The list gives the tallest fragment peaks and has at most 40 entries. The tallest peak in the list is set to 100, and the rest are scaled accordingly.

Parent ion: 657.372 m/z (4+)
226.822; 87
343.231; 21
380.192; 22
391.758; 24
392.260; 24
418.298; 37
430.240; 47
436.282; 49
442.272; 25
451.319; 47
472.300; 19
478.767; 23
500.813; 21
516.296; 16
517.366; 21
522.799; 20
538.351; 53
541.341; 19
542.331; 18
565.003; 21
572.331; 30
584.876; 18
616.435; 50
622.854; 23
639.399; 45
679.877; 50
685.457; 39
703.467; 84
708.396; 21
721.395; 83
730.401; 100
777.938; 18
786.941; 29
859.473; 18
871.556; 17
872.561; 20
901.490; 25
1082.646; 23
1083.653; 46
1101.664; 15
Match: [+304.2071]-HRFEAVVTNTLLGGGMTSK[+304.2071] (0.99)
Chemical formula: C103[13C]14H194N28[15N]4O33S
Calculated mass: 2625.4558 Da
Bonds covered: 10 of 18
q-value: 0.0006
Measured neutral mass: 2625.459 Da
Assigned peaks:
b1	442.27
y1	451.32
b6++	522.80
y2	538.35
b7++	572.33
b8++	622.85
y3	639.40
b9++	679.88
b10-H2O++	721.40
b10++	730.40
b11-H2O++	777.94
b11++	786.94

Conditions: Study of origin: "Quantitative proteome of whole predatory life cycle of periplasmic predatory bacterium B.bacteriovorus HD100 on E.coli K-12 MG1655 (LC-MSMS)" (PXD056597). The sample material stems from Bdellovibrio bacteriovorus HD100. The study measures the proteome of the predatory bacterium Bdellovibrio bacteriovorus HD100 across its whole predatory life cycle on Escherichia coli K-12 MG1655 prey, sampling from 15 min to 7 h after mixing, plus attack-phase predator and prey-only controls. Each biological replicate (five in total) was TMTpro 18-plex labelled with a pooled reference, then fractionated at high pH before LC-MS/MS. Recorded for this sample: strain: HD100 and K-12 MG1655; material: cell pellet; genotype: wild type; medium: Ca/HEPES buffer. The protease used was trypsin. Instrument = Orbitrap Fusion Lumos.